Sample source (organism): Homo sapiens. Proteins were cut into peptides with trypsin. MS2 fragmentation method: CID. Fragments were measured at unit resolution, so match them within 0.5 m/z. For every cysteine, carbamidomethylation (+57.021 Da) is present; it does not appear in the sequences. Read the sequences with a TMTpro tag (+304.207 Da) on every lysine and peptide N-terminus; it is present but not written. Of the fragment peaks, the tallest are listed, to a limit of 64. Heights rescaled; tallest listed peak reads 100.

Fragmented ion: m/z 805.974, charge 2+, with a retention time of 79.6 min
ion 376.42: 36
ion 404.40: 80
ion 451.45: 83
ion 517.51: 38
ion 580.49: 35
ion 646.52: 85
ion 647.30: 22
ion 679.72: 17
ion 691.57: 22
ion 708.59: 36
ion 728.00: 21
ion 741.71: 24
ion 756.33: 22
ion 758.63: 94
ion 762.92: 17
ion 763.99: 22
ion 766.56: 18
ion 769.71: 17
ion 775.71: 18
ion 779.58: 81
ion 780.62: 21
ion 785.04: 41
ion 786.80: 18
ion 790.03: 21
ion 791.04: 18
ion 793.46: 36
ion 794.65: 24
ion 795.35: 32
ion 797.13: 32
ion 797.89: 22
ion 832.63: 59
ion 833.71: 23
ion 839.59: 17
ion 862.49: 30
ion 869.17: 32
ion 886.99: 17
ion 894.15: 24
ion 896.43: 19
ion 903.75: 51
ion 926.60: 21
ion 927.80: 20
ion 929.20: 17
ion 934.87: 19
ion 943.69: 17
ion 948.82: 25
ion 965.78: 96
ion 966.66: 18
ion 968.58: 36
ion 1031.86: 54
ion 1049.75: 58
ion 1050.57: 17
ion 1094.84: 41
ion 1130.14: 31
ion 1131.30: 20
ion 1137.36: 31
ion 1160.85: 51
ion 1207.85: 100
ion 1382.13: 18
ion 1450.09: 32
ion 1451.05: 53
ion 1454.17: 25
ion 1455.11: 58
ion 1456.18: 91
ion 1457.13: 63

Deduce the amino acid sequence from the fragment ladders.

Precursor at m/z 805.974 and 2+, hence neutral mass 1609.933 Da.

The y-ion series, read from the C-terminus, with a start of 19.018 (water plus a proton):
y1 451.45: +432.43 = K(+304.21)
y2 580.49: +129.04 = E
y3 708.59: +128.10 = Q
y4 779.58: +70.99 = A
y5 965.78: +186.20 = W
y6 1094.84: +129.06 = E
y7 1207.85: +113.01 = L/I
Going from the last y ion to the whole peptide (MH+): 403.09 = V with the terminal +304.21

b fragments, read from the N-terminus, starting with one proton (1.007):
b1 404.40: +403.39 = V with the terminal +304.21
b2 517.51: +113.11 = L/I
b3 646.52: +129.01 = E
b4 832.63: +186.11 = W
b5 903.75: +71.12 = A
b6 1031.86: +128.11 = Q
b7 1160.85: +128.99 = E
Remainder from the last b ion to MH+ minus water: 432.08 = K(+304.21)

With a calculated mass of 1609.932 Da, VLEWAQEK is the matched peptide. The mass differences alone cannot distinguish L from I.

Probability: 99%
Fragment matches: y1 451.45 | y2 580.49 | y3 708.59 | y4 779.58 | y5 965.78 | y6 1094.84 | y7 1207.85 | b1 404.40 | b2 517.51 | b3 646.52 | b4 832.63 | b5 903.75 | b6 1031.86 | b7 1160.85 | y3-NH3 691.57 | a1 376.42 | precursor-H2O²⁺ 797.13 | y4 isotope 780.62 | b4 isotope 833.71 | y5 isotope 966.66